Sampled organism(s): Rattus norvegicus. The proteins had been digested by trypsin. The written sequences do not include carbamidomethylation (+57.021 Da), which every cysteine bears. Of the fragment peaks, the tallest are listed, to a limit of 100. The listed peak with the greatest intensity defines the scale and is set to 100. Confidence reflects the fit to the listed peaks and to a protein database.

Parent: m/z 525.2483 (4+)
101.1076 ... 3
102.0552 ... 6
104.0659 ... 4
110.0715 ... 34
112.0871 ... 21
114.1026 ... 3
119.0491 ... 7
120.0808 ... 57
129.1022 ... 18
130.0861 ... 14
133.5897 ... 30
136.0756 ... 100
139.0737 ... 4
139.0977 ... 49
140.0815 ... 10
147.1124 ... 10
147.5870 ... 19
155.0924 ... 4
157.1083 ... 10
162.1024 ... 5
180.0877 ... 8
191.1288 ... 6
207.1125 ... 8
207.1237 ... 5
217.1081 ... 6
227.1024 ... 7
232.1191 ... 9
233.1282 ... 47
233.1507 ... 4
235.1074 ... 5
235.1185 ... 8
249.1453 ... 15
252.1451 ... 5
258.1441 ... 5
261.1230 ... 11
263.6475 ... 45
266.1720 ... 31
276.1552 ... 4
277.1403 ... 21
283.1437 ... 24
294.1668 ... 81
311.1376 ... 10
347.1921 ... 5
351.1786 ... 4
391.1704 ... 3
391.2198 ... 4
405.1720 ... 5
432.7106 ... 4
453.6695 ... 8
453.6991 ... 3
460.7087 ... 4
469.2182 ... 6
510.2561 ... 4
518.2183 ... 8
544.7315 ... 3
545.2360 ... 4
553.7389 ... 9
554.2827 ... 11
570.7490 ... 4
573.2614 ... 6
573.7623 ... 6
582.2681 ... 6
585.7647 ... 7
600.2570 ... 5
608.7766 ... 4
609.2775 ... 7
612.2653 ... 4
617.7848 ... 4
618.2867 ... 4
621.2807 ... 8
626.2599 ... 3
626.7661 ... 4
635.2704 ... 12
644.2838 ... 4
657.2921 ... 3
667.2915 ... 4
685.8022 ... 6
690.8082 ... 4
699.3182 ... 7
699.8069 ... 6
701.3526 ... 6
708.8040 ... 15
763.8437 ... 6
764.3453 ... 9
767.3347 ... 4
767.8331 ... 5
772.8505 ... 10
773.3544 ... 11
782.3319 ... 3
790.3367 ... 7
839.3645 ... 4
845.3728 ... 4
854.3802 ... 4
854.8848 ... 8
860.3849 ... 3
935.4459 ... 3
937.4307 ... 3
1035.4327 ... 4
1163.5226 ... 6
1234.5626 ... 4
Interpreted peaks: none
Rank 1: unidentified
Neutral mass: 2096.964 Da